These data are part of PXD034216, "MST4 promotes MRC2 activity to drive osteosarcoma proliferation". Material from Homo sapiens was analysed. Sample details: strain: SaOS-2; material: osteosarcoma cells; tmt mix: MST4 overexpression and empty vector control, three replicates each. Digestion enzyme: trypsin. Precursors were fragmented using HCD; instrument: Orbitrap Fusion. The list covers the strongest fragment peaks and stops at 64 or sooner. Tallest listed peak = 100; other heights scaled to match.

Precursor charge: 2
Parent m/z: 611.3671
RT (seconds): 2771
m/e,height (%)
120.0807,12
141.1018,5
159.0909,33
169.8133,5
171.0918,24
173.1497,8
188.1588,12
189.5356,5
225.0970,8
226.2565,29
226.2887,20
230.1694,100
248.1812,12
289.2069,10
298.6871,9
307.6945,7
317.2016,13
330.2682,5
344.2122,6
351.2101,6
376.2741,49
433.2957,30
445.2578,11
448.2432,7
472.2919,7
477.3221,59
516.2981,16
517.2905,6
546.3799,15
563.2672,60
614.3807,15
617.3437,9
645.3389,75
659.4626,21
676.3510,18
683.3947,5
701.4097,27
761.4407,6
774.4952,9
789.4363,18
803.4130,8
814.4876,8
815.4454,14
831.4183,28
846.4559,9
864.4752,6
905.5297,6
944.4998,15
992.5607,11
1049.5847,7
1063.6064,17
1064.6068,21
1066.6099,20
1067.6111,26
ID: (+229.16)-SMDLLGK(+229.16) [0.99]
Molecular formula: C48[13C]8H98N10[15N]2O15S; Theoretical neutral mass: 1220.7204 Da; Mass error: -0.6 ppm; Matched intensity: 38%; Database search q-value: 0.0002; Protein: Calcium-transporting ATPase type 2C member 1 (ATP2C1, P98194); Location: 261-267; Observed mass: 1220.720 Da
Peak assignments: 230.1694 cleaved tag; 289.2069 a1; 317.2016 b1; 376.2741 y1; 433.2957 y2; 448.2432 b2; 546.3799 y3; 563.2672 b3; 659.4626 y4; 676.3510 b4; 761.4407 a5; 774.4952 y5; 789.4363 b5; 846.4559 b6; 905.5297 y6